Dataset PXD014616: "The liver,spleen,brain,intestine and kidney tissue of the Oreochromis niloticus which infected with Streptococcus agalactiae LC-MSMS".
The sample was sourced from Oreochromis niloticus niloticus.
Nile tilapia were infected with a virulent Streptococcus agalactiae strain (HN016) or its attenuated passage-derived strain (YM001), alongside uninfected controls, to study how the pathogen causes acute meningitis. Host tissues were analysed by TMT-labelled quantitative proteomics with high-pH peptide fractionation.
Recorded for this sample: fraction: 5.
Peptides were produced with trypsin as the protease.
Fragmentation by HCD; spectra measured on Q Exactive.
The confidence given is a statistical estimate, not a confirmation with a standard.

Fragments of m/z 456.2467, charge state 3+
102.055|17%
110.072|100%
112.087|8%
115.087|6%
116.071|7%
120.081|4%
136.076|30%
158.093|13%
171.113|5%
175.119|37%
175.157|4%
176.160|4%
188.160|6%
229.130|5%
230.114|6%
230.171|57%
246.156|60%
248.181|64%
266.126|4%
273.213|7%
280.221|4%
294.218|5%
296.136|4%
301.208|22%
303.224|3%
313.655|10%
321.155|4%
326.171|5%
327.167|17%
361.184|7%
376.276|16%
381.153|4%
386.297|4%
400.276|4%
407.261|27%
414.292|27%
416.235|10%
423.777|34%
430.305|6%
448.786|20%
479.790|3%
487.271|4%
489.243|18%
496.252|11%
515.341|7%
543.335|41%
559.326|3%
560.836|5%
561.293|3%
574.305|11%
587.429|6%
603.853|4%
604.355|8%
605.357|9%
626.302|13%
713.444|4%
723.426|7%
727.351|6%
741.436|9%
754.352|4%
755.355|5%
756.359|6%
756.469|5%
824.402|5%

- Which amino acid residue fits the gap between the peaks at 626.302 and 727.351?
  gap=101.049; residue=threonine (T); residue mass=101.048

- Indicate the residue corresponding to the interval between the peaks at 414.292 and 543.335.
  A gap of 129.043 fits glutamate (E), residue mass 129.043.

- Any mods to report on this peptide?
  Yes. Mods: a TMT 6/10/11-plex tag on the N-terminus.

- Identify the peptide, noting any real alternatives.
  (+229.16)-ALEPTHQDAR
Reliability: high, 99%

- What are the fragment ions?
  Imm-E = 102.055; Imm-H = 110.072; Imm-R-NH3 = 112.087; y1-NH3 = 158.093; y1 = 175.119; y2-NH3 = 229.130; cleaved tag = 230.171; y2 = 246.156; internal HQ = 266.126; a1 = 273.213; b1 = 301.208; y5^2 = 313.655; y3 = 361.184; internal HQD = 381.153; a2 = 386.297; b2 = 414.292; y4 = 489.243; a3 = 515.341; b3 = 543.335; b8^2 = 561.293; y5 = 626.302; a5 = 713.444; b5-H2O = 723.426; y6 = 727.351; b5 = 741.436; y7 = 824.402

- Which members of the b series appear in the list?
  b1, b2, b3, b5 and b8.

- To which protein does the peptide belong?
  Zinc finger protein 135 (LOC102080900, A0A669DCF9), residues 293 to 302.

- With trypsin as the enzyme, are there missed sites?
  None present.

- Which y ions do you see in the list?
  y1, y2, y3, y4, y5, y6 and y7.